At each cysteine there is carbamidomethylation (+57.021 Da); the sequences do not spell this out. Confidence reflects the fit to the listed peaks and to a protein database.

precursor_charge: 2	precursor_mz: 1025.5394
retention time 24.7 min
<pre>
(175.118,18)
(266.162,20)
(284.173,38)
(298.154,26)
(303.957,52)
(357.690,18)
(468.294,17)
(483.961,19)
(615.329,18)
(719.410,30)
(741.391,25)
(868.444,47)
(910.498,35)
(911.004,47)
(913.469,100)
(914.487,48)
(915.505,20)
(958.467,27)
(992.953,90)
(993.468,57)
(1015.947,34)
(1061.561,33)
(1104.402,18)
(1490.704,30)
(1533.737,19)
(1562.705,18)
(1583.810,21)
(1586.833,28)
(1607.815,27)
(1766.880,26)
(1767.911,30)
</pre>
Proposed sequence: WKKGDDEVVTSSHLAIHK
P(correct): 90%
Next best: -
Chemical formula: C91H144N26O28
Calculated mass: 2049.0643 Da
Share of listed intensity explained: 23%
Bond coverage: 6 of 17
Protein: Titin (Ttn, A2ASS6)
Residues: 20721-20738
Organism: Mus musculus
Order taken from the database: W1-K2, G4-D5, D6-V8, V9-L14, A15-I16, H17-K18
Annotation: y2-H2O = 266.162, y2 = 284.173, b2-NH3 = 298.154, y4 = 468.294, b5 = 615.329, y16++ = 868.444, b8 = 958.467, y14-NH3 = 1533.737, y15 = 1607.815

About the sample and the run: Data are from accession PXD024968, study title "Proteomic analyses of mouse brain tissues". The sample was obtained from Mus musculus. Proteins were cut into peptides with trypsin. Fragmentation: HCD; instrument: Q Exactive HF.